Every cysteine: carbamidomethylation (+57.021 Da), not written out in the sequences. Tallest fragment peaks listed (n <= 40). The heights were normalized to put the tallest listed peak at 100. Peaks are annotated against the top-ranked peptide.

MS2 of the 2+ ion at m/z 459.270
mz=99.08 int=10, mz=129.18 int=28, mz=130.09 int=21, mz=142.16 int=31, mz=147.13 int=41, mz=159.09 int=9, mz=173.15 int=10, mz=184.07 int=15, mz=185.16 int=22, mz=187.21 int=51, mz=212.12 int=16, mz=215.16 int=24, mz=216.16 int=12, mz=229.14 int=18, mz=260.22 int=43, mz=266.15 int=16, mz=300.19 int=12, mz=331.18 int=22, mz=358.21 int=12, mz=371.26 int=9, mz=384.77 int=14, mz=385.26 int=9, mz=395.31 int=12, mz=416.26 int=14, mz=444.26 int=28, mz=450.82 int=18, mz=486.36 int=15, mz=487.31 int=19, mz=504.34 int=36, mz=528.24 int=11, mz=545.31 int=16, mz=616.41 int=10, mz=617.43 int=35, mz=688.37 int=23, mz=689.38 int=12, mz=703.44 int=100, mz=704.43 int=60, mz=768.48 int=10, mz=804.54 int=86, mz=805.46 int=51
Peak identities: {"129.18": "y1-18", "147.13": "y1", "187.21": "a2", "215.16": "b2", "260.22": "y2", "487.31": "y4", "528.24": "b5-17", "545.31": "b5", "616.41": "y5", "703.44": "y6", "704.43": "y6 isotope", "804.54": "y7", "805.46": "y7 isotope"}
Candidate: ITSENLIK - 0.99
Share of listed intensity explained: 54%; Bonds covered: 7 of 7; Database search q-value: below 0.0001; Protein match: NAD-dependent epimerase/dehydratase (Nmar_0121, A9A160); Protein's organism: Nitrosopumilus maritimus

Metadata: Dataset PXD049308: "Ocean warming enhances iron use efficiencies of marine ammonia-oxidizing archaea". Material from Nitrosopumilus maritimus SCM1 was analysed. Conditions of this sample: strain: SCM1; material: whole cells; medium: trace metal clean medium with 1 mM ammonia. Digestion of the proteins employed trypsin. The spectra were recorded on Orbitrap Fusion. MS2 resolution: low (0.5 m/z tolerance).